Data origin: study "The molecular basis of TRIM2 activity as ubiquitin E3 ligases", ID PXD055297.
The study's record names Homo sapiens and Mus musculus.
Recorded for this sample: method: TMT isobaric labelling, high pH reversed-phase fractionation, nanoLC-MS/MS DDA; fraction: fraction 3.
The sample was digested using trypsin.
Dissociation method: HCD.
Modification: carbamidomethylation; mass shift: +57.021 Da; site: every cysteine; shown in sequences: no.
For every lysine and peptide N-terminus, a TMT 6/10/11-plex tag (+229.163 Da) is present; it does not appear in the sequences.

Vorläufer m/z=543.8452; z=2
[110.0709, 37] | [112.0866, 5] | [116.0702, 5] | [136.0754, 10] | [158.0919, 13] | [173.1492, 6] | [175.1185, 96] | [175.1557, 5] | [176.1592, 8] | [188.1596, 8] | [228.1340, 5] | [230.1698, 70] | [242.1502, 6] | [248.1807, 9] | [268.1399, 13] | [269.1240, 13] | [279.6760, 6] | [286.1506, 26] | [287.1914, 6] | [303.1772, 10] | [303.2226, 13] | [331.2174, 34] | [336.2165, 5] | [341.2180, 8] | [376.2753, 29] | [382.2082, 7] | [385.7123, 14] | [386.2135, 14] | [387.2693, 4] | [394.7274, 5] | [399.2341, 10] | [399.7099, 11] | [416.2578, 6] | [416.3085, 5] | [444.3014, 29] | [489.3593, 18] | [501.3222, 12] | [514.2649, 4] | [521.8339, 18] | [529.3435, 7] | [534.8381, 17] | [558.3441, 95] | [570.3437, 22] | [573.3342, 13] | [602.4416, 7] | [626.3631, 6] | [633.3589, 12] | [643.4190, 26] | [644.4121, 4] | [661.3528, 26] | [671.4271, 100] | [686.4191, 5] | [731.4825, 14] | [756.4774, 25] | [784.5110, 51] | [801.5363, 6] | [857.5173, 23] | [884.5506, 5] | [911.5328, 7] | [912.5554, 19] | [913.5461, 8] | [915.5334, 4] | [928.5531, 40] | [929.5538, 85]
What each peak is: 112.09 imm(R-NH3), 158.09 y1-NH3, 175.12 y1, 228.13 IN internal, 230.17 whole tag, 242.15 LQ internal, 286.15 y2-NH3, 303.18 y2, 303.22 a1, 331.22 b1, 341.22 INL internal, 399.23 y3-NH3, 416.26 y3, 416.31 a2, 444.30 b2, 529.34 y4, 534.84 precursor-H2O^2, 558.34 b3, 626.36 y5-NH3, 671.43 b4, 756.48 y6, 784.51 b5
Best candidate: TINLLQR
Est. probability: 98%
PTMs: only the fixed ones; Monoisotopic mass: 1085.6760 Da; Explained intensity: 52%; Order taken from the database: none